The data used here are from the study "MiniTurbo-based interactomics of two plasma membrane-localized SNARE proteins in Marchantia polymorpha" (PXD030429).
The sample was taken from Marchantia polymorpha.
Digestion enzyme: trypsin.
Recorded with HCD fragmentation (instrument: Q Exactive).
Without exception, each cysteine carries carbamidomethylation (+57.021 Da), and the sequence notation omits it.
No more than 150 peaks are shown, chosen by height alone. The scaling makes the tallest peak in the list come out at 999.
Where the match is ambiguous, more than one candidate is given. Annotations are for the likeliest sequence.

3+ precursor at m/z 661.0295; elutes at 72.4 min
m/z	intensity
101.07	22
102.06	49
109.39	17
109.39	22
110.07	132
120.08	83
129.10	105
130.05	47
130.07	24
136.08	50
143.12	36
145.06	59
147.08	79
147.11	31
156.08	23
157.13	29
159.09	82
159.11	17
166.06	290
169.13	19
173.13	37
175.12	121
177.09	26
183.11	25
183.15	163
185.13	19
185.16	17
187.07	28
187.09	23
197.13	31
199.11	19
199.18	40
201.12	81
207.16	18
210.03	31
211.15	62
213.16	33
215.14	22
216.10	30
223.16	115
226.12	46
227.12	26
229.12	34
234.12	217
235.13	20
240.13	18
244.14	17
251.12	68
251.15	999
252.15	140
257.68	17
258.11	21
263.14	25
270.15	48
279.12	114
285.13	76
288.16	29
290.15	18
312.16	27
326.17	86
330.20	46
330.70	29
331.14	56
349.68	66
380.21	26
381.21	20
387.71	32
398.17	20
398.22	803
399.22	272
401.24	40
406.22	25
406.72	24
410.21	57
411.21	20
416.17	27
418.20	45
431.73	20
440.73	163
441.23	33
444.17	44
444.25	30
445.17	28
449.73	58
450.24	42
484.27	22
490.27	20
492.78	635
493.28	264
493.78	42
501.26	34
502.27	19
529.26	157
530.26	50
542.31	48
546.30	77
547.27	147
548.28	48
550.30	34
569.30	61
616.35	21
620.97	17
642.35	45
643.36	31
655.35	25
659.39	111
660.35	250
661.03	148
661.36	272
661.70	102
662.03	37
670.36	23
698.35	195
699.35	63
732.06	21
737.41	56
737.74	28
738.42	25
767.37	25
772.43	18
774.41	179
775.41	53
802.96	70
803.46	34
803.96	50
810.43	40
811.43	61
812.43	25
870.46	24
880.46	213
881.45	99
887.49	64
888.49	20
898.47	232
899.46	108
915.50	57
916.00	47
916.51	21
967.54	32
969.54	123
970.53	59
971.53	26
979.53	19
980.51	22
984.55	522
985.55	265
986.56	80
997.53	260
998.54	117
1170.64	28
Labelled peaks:
y1 +R 175.12
y2 +D 290.15
y3 +Q 418.20
y4 +K 546.30
y5 +L 659.39
y5^2 330.20
y6 +D 774.41
y6^2 387.71
y7 +I 887.49
y7^2 444.25
y8 +P 984.55
y8^2 492.78
y9^2 +V 542.31
b2 +SR 244.14
b5 +PEV 569.30
b6 +E 698.35
b6^2 349.68
b7 +I 811.43
b7^2 406.22
b8 +S 898.47
b8^2 449.73
b9 +V 997.53
y5-17 642.35
y7-17 870.46
y8-17^2 484.27
b2-17 227.12
b8-18 880.46
b8-18^2 440.73
b9-18 979.53
b9-17 980.51
b9-18^2 490.27
a6 670.36
a9 969.54
parent-17^3 655.35
parent^3 661.03
PEV internal 326.17
imm Q 101.07
imm E 102.06
y5^2 iso1 330.70
b7^2 iso1 406.72
b8-18^2 iso1 441.23
b8^2 iso1 450.24
y8^2 iso1 493.28
y8^2 iso2 493.78
y5-17 iso1 643.36
parent^3 iso1 661.36
parent^3 iso2 661.70
parent^3 iso3 662.03
b6 iso1 699.35
b7 iso1 812.43
b8-18 iso1 881.45
y7 iso1 888.49
b8 iso1 899.46
y8 iso1 985.55
y8 iso2 986.56
b9 iso1 998.54
Proposed peptides:
  SRPEVEISVPIDLKQDR - 99%
Modifications: none
Formula: C85H145N25O29
Calculated mass: 1980.0640 Da
Mass error: +1.3 ppm
Intensity explained: 45%
Protein: RING-type domain-containing protein (AXG93_512s1020, A0A176WI41)
Precursor neutral mass: 1980.067 Da